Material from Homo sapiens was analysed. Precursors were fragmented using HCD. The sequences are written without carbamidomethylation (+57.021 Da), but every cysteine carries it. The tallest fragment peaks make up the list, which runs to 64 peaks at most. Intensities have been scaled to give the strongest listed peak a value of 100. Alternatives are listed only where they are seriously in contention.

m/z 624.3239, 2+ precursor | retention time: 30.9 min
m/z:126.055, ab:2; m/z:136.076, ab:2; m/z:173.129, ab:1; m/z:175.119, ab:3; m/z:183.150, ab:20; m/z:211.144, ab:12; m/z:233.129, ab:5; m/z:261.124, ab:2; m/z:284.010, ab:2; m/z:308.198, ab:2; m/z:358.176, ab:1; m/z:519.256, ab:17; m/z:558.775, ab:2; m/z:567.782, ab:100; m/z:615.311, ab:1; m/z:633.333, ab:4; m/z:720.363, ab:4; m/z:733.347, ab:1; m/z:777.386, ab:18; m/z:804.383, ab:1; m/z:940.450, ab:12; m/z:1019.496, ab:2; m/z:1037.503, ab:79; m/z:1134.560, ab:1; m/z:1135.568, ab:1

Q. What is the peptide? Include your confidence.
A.
1. LPPYGSGSSVQR | 99%

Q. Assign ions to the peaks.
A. 567.782 -> y11++ | 1037.503 -> y10+ | 183.150 -> a2+ | 777.386 -> y8+ | 519.256 -> y10++ | 940.450 -> y9+ | 211.144 -> b2+ | 233.129 -> int(PY-CO) | 720.363 -> y7+ | 633.333 -> y6+ | 175.119 -> y1+ | 1019.496 -> y10-H2O+ | 261.124 -> int(PY) | 136.076 -> immonium Y | 558.775 -> y11-H2O++ | 308.198 -> b3+ | 615.311 -> b6+ | 358.176 -> int(PPY) | 1135.568 -> y11+ iso1 | 1134.560 -> y11+

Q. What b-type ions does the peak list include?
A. b2, b3 and b6.

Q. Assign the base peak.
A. The ion at m/z 567.782 is y11++, corresponding to the last 11 residues (PPYGSGSSVQR), charge 2+.

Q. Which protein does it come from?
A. Alsin (ALS2, Q96Q42), residues 1014 to 1025.

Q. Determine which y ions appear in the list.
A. y1, y6, y7, y8, y9, y10 and y11.